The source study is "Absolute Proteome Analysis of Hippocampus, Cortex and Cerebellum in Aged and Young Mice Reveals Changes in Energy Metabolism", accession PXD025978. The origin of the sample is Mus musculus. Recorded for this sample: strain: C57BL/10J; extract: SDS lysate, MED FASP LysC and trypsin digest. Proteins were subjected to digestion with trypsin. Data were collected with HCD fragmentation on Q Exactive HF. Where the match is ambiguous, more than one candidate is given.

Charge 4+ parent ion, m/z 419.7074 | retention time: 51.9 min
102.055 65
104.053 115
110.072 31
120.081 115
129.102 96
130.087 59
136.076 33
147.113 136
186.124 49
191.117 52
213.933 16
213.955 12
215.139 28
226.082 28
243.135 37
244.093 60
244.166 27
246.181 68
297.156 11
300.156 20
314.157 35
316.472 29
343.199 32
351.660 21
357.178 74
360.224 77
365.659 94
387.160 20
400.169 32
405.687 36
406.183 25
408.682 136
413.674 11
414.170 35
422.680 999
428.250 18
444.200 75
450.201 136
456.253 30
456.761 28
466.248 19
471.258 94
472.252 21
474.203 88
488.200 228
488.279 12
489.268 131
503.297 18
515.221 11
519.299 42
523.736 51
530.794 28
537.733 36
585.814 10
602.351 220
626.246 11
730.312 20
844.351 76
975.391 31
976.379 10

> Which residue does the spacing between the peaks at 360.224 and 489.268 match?
The difference is 129.044, which corresponds to glutamate (E), residue mass 129.043.

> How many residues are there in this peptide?
It has 14 residues.

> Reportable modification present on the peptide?
No, none to report.

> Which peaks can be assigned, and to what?
immonium E 102.055
immonium M 104.053
immonium H 110.072
immonium F 120.081
y1-H2O 129.102
y1-NH3 130.087
y1 147.113
a2 191.117
LE-CO internal 215.139
EN-H2O internal 226.082
LE internal 243.135
EN internal 244.093
y2 246.181
b5(2+) 314.157
y3-NH3 343.199
LEN internal 357.178
y3 360.224
b6(2+) 365.659
b7-H2O(2+) 413.674
b7-NH3(2+) 414.170
b7(2+) 422.680
y4-H2O 471.258
b8(2+) 488.200
y4 489.268
b9(2+) 537.733
y5 602.351
b6 730.312
b7 844.351
b8 975.391

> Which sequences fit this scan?
AFDRHCNMVLENVK
Chance of being right: 0.99

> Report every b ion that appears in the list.
b5, b6, b7, b8 and b9.

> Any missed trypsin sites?
Total missed: 1 (after R4).

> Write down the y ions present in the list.
y1, y2, y3, y4 and y5.

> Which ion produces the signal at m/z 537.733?
The peak at m/z 537.733 is assigned to b9(2+), which represents the first 9 residues (AFDRHCNMV), charge 2+.